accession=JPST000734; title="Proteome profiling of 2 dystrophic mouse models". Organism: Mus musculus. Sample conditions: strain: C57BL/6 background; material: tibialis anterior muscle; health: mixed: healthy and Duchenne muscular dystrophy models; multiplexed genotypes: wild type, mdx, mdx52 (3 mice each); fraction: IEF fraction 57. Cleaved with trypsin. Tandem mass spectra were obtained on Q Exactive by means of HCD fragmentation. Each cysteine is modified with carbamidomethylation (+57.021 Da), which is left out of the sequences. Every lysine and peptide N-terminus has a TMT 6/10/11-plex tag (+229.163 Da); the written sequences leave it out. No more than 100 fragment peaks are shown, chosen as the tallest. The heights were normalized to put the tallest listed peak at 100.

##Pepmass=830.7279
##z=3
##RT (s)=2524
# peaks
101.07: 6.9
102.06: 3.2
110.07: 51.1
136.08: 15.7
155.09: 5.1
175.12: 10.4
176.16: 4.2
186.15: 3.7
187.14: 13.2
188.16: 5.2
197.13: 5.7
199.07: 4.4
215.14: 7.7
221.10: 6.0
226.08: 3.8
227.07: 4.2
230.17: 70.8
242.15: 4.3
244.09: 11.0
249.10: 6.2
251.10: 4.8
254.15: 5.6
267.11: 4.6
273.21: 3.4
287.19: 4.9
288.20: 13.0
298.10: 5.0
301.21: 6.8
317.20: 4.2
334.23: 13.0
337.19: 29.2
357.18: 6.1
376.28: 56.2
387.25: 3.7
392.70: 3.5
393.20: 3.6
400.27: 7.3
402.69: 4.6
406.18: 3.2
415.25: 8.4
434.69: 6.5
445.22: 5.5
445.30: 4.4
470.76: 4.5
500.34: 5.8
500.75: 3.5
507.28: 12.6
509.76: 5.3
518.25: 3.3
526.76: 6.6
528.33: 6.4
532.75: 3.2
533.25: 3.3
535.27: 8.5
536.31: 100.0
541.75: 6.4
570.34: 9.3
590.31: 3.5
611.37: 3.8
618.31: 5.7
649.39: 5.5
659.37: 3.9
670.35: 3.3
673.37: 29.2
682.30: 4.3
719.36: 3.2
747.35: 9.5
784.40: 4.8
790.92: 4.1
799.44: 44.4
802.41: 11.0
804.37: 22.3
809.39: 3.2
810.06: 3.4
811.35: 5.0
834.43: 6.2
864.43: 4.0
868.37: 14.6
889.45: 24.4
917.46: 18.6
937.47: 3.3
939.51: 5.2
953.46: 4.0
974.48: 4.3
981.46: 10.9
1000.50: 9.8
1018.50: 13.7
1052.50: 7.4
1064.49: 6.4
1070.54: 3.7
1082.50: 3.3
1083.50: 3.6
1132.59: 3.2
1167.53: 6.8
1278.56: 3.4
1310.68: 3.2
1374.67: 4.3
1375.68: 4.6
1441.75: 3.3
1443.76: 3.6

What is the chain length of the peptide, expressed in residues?
Residue count: 16.

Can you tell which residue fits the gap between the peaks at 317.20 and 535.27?
The gap is 218.07, which matches tryptophan (W) with dioxidation, residue mass 218.07.

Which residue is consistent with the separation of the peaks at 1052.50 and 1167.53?
Gap of 115.03 observed, consistent with residue mass 115.03 for aspartate (D).

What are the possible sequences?
SW(+31.99)M(+15.99)EGLTLQDYSEHCK, 0.90

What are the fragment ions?
101.07 = Imm-Q; 102.06 = Imm-E; 110.07 = Imm-H; 136.08 = Imm-Y; 187.14 = int(LT-CO); 197.13 = int(LT-H2O); 215.14 = int(LT); 230.17 = intact tag; 242.15 = int(LQ); 244.09 = int(QD); 249.10 = int(EH-H2O); 251.10 = int(YS); 267.11 = int(EH); 298.10 = int(HC); 317.20 = b1; 337.19 = y3++; 357.18 = int(LQD); 376.28 = y1; 392.70 = y4-H2O++; 445.22 = y5++; 507.28 = a2; 526.76 = y6++; 535.27 = b2; 536.31 = y2; 618.31 = b3-CH4SO; 673.37 = y3; 682.30 = b3; 747.35 = b4-CH4SO; 784.40 = y4-H2O; 802.41 = y4; 804.37 = b5-CH4SO; 809.39 = p-CH4SO+++; 811.35 = b4; 868.37 = b5; 889.45 = y5; 917.46 = b6-CH4SO; 953.46 = a6; 981.46 = b6; 1018.50 = b7-CH4SO; 1052.50 = y6; 1064.49 = b7-H2O; 1082.50 = b7; 1083.50 = b7 isotope; 1167.53 = y7; 1278.56 = y8-NH3; 1374.67 = b10-CH4SO; 1375.68 = b10-CH4SO isotope

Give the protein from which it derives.
26S proteasome non-ATPase regulatory subunit 14 (Psmd14, O35593), residues 224 to 239.

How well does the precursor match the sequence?
The mass error is +0.4 ppm, as the calculated m/z is 830.7276.